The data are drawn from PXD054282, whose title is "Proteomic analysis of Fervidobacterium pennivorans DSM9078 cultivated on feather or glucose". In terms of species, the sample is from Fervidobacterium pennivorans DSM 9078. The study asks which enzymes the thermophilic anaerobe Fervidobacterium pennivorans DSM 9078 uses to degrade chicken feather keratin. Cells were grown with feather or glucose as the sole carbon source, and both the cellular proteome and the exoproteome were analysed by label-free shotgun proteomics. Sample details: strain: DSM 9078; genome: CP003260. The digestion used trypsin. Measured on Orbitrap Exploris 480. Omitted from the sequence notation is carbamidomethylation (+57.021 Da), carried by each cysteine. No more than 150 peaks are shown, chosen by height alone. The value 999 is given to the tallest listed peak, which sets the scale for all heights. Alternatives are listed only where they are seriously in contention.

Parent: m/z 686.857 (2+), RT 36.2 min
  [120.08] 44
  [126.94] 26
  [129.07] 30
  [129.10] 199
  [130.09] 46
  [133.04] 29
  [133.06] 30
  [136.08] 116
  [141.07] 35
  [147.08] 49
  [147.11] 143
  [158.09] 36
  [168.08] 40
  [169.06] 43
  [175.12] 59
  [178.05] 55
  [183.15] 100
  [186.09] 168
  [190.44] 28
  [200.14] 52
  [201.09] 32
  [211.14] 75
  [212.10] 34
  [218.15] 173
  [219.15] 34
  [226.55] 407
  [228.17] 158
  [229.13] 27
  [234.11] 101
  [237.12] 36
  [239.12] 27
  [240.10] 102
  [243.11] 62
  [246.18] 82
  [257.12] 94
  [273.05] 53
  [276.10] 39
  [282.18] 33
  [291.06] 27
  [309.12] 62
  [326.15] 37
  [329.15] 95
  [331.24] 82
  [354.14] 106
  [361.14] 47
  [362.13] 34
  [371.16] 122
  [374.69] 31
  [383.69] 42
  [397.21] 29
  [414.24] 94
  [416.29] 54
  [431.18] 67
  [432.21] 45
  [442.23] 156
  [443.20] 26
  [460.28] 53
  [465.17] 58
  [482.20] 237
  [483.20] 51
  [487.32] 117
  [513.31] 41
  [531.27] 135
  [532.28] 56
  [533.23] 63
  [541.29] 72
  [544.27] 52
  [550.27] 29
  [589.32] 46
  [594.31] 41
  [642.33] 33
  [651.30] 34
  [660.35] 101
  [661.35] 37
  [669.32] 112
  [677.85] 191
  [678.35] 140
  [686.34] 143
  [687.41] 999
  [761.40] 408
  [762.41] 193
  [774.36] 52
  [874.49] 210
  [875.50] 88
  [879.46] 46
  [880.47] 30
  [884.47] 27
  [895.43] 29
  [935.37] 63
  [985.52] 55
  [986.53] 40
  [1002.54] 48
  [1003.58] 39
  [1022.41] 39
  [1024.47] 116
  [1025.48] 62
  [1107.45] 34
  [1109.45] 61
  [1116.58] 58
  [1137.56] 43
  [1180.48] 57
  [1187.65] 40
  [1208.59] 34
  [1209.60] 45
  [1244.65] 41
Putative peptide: QGANQITAEEIAK
Conf.: 0.99
Chemical formula: C57H97N17O22
Intensity explained: 47%
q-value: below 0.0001
Organism: Fervidobacterium pennivorans
Precursor neutral mass: 1371.699 Da
Interpreted peaks:
761.40 y7
482.20 b5-NH3
874.49 y8
129.10 y1-H2O
762.41 y7 13C
677.85 p-H2O++
218.15 y2
186.09 b2
147.11 y1
678.35 p-H2O++ 13C
371.16 b4
1024.47 b10-H2O
354.14 b4-NH3
240.10 b3-NH3
660.35 y6
257.12 b3
414.24 int QITA
875.50 y8 13C
331.24 y3
431.18 int TAEE
243.11 int NQ
1025.48 b10-H2O 13C
1116.58 y10
985.52 y9-NH3
460.28 y4
200.14 y2-H2O
483.20 b5-NH3 13C
1002.54 y9
130.09 y1-NH3
589.32 y5
1209.60 b12-H2O 13C
1137.56 b11-H2O
169.06 b2-NH3
1244.65 y12
594.31 y11++
986.53 y9-NH3 13C
168.08 b2-H2O
661.35 y6 13C
158.09 a2
219.15 y2 13C
1208.59 b12-H2O
201.09 int AE
129.07 int GA
895.43 b9-H2O
239.12 b3-H2O
229.13 a3